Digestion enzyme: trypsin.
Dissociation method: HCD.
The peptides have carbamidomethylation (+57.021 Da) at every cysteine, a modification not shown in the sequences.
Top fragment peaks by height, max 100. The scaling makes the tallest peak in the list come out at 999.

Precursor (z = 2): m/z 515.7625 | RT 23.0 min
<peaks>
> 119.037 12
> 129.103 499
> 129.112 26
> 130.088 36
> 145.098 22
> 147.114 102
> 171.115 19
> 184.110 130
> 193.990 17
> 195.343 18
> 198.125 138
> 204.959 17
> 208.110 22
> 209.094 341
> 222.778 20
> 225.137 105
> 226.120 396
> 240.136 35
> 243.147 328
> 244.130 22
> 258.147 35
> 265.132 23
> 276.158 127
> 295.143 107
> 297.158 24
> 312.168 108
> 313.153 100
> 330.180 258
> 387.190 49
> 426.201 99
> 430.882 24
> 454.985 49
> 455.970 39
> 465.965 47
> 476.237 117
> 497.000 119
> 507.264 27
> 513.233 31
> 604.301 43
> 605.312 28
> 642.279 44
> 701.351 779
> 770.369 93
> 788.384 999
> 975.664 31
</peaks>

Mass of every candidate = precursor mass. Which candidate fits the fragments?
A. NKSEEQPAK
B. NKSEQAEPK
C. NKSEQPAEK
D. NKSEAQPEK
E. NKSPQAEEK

Choice E (NKSPQAEEK). b and y ions that find a matching peak: 5 for A, 5 for B, 6 for C, 6 for D and 8 for E.

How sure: 99%
Fragment annotation:
y1-H2O: 129.103
y1-NH3: 130.088
y1: 147.114
b2-H2O: 225.137
b2-NH3: 226.120
b2: 243.147
y2-H2O: 258.147
y2: 276.158
PQA internal: 297.158
b3-H2O: 312.168
b3-NH3: 313.153
b3: 330.180
y3-H2O: 387.190
PQAE internal: 426.201
y4: 476.237
y5: 604.301
y6: 701.351
y7-H2O: 770.369
y7: 788.384